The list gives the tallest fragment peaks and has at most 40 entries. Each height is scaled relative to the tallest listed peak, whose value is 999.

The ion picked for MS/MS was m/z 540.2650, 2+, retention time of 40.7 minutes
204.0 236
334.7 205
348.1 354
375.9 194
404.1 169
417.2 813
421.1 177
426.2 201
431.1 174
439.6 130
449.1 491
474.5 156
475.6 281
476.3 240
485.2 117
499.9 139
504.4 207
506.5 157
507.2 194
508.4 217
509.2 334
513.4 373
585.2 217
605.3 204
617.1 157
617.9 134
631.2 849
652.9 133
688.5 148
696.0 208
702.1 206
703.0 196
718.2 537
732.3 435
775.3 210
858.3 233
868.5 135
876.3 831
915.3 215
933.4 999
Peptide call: LPHPWSGTGQ
Match confidence: 0.99
Calculated mass: 1078.5196 Da
Mass error: -3.8 ppm
Share of listed intensity explained: 55%
Bond coverage: 6 of 9
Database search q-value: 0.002
Precursor neutral mass: 1078.515 Da
Specificity: one end was not made by the enzyme
Ion assignments: 204.0: y2, 348.1: b3, 417.2: a4, 431.1: y5-H2O, 449.1: y5, 631.2: b5, 718.2: b6, 732.3: y7, 775.3: b7, 858.3: b8-H2O, 876.3: b8, 915.3: b9-H2O, 933.4: b9

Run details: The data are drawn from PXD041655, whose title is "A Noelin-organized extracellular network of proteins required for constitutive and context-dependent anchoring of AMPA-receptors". The study covers Mus musculus and Rattus norvegicus. The sample: method: Orbitrap Elite, nanoLC-MS/MS, CID top-10, positive; genotype: wild type; treatment: affinity purification with anti-His-tag antibody. Proteolysis was carried out with trypsin. Peptides were fragmented with CID. Fragments were measured at unit resolution, so match them within 0.5 m/z.